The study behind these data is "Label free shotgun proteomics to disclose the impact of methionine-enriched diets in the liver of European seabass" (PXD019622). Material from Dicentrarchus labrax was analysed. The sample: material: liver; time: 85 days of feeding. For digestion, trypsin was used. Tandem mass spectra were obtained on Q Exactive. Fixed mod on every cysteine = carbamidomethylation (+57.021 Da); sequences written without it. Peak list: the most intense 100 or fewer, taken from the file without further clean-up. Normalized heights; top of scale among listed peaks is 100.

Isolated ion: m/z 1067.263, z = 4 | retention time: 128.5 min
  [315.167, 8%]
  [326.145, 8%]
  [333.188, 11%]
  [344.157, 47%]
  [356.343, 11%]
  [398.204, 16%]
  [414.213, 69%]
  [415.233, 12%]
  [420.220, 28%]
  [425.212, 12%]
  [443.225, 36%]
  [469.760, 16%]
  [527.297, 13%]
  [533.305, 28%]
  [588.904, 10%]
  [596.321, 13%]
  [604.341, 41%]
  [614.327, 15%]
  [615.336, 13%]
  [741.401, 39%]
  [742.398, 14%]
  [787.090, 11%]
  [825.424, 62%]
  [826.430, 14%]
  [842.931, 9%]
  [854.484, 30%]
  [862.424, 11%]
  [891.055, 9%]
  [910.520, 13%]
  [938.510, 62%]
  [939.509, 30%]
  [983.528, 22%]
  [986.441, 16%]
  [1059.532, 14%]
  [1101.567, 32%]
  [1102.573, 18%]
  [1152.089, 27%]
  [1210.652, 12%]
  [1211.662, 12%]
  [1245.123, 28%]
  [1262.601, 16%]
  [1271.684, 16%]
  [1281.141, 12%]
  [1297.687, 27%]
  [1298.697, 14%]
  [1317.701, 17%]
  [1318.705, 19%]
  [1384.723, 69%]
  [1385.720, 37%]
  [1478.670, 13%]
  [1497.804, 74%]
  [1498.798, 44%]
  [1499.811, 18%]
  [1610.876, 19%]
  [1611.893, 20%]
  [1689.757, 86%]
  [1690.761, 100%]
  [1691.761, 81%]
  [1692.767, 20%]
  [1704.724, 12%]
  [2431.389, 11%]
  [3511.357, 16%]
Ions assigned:
315.167,SNL internal
333.188,y3
414.213,b3
420.220,y4
469.760,b8^2+
527.297,b4
533.305,y5
596.321,b5-18
604.341,y6
614.327,b5
741.401,y7
742.398,y7 13C
825.424,b7
826.430,b7 13C
854.484,y8
910.520,a8
938.510,b8
939.509,b8 13C
983.528,y9
1101.567,b9
1102.573,b9 13C
1210.652,y11
1211.662,y11 13C
1297.687,y12
1298.697,y12 13C
1384.723,y13
1385.720,y13 13C
1478.670,b12
1497.804,y14
1498.798,y14 13C
1499.811,y14 13C2
1610.876,y15
1611.893,y15 13C
1689.757,b15-18
1690.761,b15-18 13C
1691.761,b15-18 13C2
1692.767,b15-18 13C3
Ranked matches:
#1 IHYISPNIYCCGAGTAADTEMTTQIISSNLELHALSTGR: secure, 99%
Modifications: only the fixed ones
Calculated mass: 4265.0191 Da
Share of listed intensity explained: 75%
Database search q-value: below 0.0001